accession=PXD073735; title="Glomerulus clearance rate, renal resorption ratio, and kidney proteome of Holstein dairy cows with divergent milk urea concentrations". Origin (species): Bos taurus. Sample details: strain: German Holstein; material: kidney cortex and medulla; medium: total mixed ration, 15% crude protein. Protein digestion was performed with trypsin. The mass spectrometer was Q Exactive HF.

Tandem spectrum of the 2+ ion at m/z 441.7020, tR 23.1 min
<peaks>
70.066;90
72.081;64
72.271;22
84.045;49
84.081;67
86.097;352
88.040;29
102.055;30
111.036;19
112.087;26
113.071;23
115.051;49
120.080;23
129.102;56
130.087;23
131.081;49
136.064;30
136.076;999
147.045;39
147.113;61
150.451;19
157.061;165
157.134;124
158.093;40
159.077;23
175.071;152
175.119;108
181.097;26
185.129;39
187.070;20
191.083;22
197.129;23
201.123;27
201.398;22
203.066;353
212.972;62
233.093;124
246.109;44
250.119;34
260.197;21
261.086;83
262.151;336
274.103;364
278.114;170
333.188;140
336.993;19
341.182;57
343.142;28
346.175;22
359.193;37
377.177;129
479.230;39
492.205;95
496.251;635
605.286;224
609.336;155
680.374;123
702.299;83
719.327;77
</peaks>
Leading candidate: YNLDDSR
Confidence: very high, 99%
Formula: C36H55N11O15
Precursor mass error: +1.7 ppm
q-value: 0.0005
Precursor neutral mass: 881.389 Da
Peak labels:
175.119 → y1
262.151 → y2
377.177 → y3
492.205 → y4
605.286 → y5
719.327 → y6
278.114 → b2
158.093 → y1-NH3
702.299 → y6-NH3
261.086 → b2-NH3
250.119 → a2
86.097 → immonium L/I
88.040 → immonium D
112.087 → immonium R-NH3
136.076 → immonium Y
Likely also present: SDAIYSAR (2+), giving b2 203.066, b3 274.103, y3 333.188, y4 496.251, y5 609.336, y6 680.374